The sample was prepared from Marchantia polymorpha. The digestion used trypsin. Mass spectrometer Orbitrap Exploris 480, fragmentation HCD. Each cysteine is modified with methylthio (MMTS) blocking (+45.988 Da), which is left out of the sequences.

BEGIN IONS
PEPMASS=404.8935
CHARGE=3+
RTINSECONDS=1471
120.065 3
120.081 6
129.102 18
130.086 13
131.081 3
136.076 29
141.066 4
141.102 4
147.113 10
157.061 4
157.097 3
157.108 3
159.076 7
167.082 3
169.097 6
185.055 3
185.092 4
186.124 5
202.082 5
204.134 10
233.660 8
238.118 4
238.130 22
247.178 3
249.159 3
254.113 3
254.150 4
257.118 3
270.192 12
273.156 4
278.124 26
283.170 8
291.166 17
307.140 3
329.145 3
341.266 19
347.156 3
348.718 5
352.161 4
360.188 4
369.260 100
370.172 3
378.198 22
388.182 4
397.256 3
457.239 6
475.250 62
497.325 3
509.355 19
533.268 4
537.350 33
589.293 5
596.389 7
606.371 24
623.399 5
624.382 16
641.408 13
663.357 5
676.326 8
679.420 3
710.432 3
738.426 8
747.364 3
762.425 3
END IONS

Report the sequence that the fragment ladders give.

The neutral mass of the precursor (m/z 404.8935, 3+) is 1211.659 Da.

y-ion series, C-terminus onward, starting at 19.018 (water plus a proton):
y1 147.113: +128.095 = K
y2 204.134: +57.021 = G
y3 291.166: +87.032 = S
y4 378.198: +87.032 = S
y5 475.250: +97.052 = P
y6 589.293: +114.043 = N
y7 676.326: +87.033 = S
y8 747.364: +71.038 = A
Step from the final y ion to the whole peptide (MH+): 465.30 = a gap that this step does not resolve

Beginning at a proton (1.007), read the b ions from the N-terminus:
b2 270.192: +269.185 = a gap (could be L/I + R, in either order)
b3 369.260: +99.068 = V
b5 537.350: +168.090 = a gap (could be A + P, in either order)
b6 624.382: +87.032 = S
b7 738.426: +114.044 = N

The complement of y 747.364 lies 97.05 from b 369.260: P

Together the steps give (269.185 Da)VPASNPSSGK, with each open stretch written as its mass.

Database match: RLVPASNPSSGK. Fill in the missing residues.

RL weighs 269.185, for the gap of 269.185.
Whole peptide: calculated 1211.662 Da, measured 1211.659.

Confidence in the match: confident, 99%
Assignments:
- 129.102: y1-18
- 130.086: y1-17
- 131.081: internal AS-28
- 141.066: internal AS-18
- 141.102: internal PA-28
- 147.113: y1
- 157.097: internal PS-28
- 159.076: internal AS
- 167.082: internal PS-18
- 169.097: internal PA
- 185.092: internal PS
- 186.124: y2-18
- 202.082: internal SN
- 204.134: y2
- 233.660: b4^2+
- 238.130: y5^2+
- 270.192: b2
- 273.156: y3-18
- 291.166: y3
- 329.145: internal PSSG
- 341.266: a3
- 360.188: y4-18
- 369.260: b3
- 370.172: internal PASN
- 378.198: y4
- 457.239: y5-18
- 475.250: y5
- 509.355: a5
- 537.350: b5
- 589.293: y6
- 596.389: a6
- 606.371: b6-18
- 624.382: b6
- 676.326: y7
- 710.432: a7
- 738.426: b7
- 747.364: y8